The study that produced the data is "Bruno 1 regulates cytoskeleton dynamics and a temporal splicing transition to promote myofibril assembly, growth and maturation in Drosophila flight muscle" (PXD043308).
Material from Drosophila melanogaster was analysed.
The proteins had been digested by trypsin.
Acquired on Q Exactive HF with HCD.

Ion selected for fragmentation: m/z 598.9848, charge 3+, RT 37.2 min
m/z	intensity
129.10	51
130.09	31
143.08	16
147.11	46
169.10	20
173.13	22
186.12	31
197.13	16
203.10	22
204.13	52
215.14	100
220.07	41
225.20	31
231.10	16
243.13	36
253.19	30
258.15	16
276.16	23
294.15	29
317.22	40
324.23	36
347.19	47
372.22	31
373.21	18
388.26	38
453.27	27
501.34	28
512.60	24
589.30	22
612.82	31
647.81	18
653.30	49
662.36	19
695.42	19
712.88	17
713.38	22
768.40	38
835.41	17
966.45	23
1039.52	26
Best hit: LEQTVK(cam)DNDGHLALGK
Probability correct: 0.90
Modifications: carbamidomethylation on K6
Calculated mass: 1793.9272 Da
Error: +3.0 ppm
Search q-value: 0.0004
Protein: Glutathione S-transferase S1 (GstS1, P41043)
Position in protein: 179-194
Observed mass: 1793.933 Da
Peak labels:
129.10	51	y1-H2O
130.09	31	y1-NH3
143.08	16	?
147.11	46	y1
169.10	20	?
173.13	22	?
186.12	31	y2-H2O
197.13	16	?
203.10	22	?
204.13	52	y2
215.14	100	a2
220.07	41	?
225.20	31	?
231.10	16	?
243.13	36	b2
253.19	30	?
258.15	16	?
276.16	23	?
294.15	29	?
317.22	40	y3
324.23	36	?
347.19	47	?
372.22	31	?
373.21	18	?
388.26	38	y4
453.27	27	?
501.34	28	y5
512.60	24	?
589.30	22	?
612.82	31	y11(2+)
647.81	18	b11(2+)
653.30	49	?
662.36	19	y12(2+)
695.42	19	y7
712.88	17	y13(2+)
713.38	22	y13(2+)+i
768.40	38	y14-NH3(2+)
835.41	17	?
966.45	23	?
1039.52	26	y10